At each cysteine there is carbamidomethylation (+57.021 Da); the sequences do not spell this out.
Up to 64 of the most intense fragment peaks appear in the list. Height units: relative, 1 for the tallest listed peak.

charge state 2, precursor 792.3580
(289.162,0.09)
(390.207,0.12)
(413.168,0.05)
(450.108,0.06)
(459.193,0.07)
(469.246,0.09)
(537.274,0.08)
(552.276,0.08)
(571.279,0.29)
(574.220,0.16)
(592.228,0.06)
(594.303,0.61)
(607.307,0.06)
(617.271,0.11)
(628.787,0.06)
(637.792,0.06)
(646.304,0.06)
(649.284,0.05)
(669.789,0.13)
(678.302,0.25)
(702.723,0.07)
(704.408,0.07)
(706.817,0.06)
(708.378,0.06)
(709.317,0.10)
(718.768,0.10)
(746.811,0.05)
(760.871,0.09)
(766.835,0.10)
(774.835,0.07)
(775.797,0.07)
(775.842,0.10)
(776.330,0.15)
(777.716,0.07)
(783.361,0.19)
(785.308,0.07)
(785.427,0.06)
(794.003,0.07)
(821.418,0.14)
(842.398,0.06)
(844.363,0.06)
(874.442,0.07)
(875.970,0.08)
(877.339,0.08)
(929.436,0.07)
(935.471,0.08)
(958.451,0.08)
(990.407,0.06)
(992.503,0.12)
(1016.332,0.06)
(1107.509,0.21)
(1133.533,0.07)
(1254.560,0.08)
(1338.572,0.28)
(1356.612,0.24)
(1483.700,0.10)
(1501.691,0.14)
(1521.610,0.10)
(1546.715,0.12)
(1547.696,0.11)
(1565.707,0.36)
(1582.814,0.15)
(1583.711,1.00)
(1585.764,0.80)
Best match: Q(+0.98)VTM(+15.99)N(+0.98)GNNLGFTGGR
Conf.: very strong
PTMs: deamidation on Q1, oxidation on M4 and deamidation on N5 | Elemental formula: C64H102N20O25S | Theoretical neutral mass: 1582.7046 Da | Mass error: -2.0 ppm | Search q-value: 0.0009 | Protein's organism: Chryseobacterium nematophagum | Observed mass: 1582.701 Da
Ion assignments: y3 at 289.162, y4 at 390.207, b4-H2O at 459.193, y5 at 537.274, b5-H2O at 574.220, b5 at 592.228, y6 at 594.303, y13-CH4SO^2+ at 646.304, y13-NH3^2+ at 669.789, y13^2+ at 678.302, parent-H2O^2+ at 783.361, y8 at 821.418, b8 at 877.339, y9 at 935.471, b9 at 990.407, y10 at 992.503, y11 at 1107.509, y12 at 1254.560, y13-NH3 at 1338.572, parent at 1583.711

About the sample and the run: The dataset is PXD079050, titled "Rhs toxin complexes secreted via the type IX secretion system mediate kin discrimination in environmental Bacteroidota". Sample: Chryseobacterium nematophagum. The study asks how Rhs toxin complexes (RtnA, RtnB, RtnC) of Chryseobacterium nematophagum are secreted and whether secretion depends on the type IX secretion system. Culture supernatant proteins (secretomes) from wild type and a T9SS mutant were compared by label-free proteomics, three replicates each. Conditions of this sample: material: culture supernatant (secreted proteins); genotype: wild type; time: overnight culture; extract: TCA precipitation. Enzyme used for proteolysis: trypsin. What were the spectra measured on? timsTOF HT.